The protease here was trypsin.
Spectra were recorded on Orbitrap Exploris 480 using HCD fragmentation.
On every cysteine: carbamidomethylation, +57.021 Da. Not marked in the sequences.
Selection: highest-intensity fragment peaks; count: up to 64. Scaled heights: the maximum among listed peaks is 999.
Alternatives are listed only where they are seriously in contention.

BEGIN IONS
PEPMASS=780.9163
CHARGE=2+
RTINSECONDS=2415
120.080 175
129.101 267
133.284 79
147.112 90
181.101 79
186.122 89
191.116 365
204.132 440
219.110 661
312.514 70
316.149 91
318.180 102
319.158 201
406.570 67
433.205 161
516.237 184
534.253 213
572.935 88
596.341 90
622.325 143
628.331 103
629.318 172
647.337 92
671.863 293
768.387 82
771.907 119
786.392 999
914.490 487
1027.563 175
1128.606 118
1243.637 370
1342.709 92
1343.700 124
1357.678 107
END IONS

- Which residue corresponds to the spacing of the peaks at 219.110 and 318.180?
  The residue matching the gap of 99.070 is valine (V), residue mass 99.068.

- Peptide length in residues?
  14 residues.

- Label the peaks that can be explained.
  {"immonium F": 120.08, "y1-H2O": 129.10, "y1": 147.11, "y2-H2O": 186.12, "a2": 191.12, "y2": 204.13, "b2": 219.11, "int(VDT)": 316.15, "b3": 318.18, "y3": 319.16, "b4": 433.21, "b5-H2O": 516.24, "b5": 534.25, "y11++": 622.33, "b6-H2O": 629.32, "b6": 647.34, "y12++": 671.86, "y7-H2O": 768.39, "parent-H2O++": 771.91, "y7": 786.39, "y8": 914.49, "y9": 1027.56, "y10": 1128.61, "y11": 1243.64, "y12": 1342.71, "y12 13C": 1343.70, "b12": 1357.68}

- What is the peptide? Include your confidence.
    AFVDTIKPEQIDGK 99%

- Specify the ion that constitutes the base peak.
  m/z 786.392 is identified as y7, representing the last 7 residues (PEQIDGK), charge 1+.

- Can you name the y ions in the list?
  y1, y2, y3, y7, y8, y9, y10, y11 and y12.

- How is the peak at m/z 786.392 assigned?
  m/z 786.392 is assigned as y7, that is, the last 7 residues (PEQIDGK), charge 1+.

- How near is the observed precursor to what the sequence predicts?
  The calculated value is m/z 780.9170, and the resulting error is -0.9 ppm.